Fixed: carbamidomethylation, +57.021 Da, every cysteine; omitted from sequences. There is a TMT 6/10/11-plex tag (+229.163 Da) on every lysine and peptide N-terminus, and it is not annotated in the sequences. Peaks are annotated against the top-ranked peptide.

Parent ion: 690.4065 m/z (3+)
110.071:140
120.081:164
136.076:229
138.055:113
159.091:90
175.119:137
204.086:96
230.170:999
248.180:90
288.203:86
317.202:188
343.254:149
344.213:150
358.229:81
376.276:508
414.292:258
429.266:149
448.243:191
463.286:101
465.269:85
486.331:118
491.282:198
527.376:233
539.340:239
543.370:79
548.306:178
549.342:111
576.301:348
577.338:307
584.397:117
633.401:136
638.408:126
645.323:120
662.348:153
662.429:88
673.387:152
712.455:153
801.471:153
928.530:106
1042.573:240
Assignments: 136.076: imm Y | 230.170: whole tag | 343.254: b1 | 376.276: y1 | 414.292: b2 | 527.376: b3 | 539.340: y2 | 584.397: b4 | 638.408: y3 | 712.455: b5 | 801.471: y4 | 928.530: b7 | 1042.573: b8
Candidate peptides:
1. IAIGQTDNIIYVYK (99%)
Elemental formula: C91[13C]8H159N19[15N]2O26
Calculated mass: 2068.1974 Da
Matched intensity: 48%
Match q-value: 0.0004
Measured neutral mass: 2068.198 Da
Stretches of unproven order: T6-D7

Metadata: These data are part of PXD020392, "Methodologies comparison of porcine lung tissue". The sample derives from Sus scrofa domesticus. The sample: material: lung tissue; tmt mix: control and hydrogen sulfide inhalation lung samples; fraction: fraction 4. The peptides come from proteins digested with trypsin. The peptide ions were fragmented by HCD; the mass spectrometer was Orbitrap Fusion Lumos.